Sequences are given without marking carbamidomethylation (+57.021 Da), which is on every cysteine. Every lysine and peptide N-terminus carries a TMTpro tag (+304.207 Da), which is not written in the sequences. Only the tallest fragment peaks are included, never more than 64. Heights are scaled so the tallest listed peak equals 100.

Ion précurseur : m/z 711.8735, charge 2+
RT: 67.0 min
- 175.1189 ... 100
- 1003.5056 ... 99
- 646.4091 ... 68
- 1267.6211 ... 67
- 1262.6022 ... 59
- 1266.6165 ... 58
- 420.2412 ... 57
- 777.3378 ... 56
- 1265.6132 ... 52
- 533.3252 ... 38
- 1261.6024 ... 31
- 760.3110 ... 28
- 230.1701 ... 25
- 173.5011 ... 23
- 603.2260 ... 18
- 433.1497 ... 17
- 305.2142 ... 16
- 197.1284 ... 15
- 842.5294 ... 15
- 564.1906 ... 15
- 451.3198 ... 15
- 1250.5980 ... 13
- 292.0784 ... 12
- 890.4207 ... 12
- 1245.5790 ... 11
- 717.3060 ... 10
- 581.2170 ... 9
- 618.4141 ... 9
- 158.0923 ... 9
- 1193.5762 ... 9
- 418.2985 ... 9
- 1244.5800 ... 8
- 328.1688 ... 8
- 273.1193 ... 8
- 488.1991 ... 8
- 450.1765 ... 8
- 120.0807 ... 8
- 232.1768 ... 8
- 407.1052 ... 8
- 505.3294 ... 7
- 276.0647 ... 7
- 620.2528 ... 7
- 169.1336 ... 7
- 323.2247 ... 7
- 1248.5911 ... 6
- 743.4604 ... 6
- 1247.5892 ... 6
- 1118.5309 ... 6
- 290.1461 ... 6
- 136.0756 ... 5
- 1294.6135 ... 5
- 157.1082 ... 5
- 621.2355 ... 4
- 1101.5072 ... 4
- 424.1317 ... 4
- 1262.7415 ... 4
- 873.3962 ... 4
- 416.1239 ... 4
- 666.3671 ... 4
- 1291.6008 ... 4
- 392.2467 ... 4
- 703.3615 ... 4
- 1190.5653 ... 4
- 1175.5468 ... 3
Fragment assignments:
y1+ 175.1189
y8+ 1003.5056
b3+ 646.4091
b1+ 420.2412
y6+ 777.3378
b2+ 533.3252
y6-NH3+ 760.3110
internal PVMCD 603.2260
y3-NH3+ 433.1497
cleaved tag 305.2142
internal PV 197.1284
b5+ 842.5294
y4-NH3+ 564.1906
internal MC 292.0784
y7+ 890.4207
y4+ 581.2170
a3+ 618.4141
y1-NH3+ 158.0923
internal PVM 328.1688
y2-NH3+ 273.1193
internal PVMC 488.1991
y3+ 450.1765
internal MCD 407.1052
a2+ 505.3294
internal CD 276.0647
internal PV-CO 169.1336
b4+ 743.4604
y2+ 290.1461
y1-H2O+ 157.1082
y7-NH3+ 873.3962
a1+ 392.2467
parent-NH3++ 703.3615
Peptide matches:
#1 DLLPVMCDR | 99%
PTMs: only the fixed ones
Theoretical neutral mass: 1421.7331 Da
From protein: Ubiquitin carboxyl-terminal hydrolase 7 (Usp7, Q4VSI4)
Protein positions: 716-724
Protein's organism: Rattus norvegicus

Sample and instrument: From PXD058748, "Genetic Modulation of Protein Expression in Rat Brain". Organism of origin: Rattus norvegicus. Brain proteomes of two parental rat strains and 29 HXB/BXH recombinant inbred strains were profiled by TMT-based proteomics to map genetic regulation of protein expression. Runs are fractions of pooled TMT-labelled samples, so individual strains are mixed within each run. Sample details: material: whole brain. Digestion: trypsin. Spectra were recorded on Orbitrap Fusion using HCD fragmentation.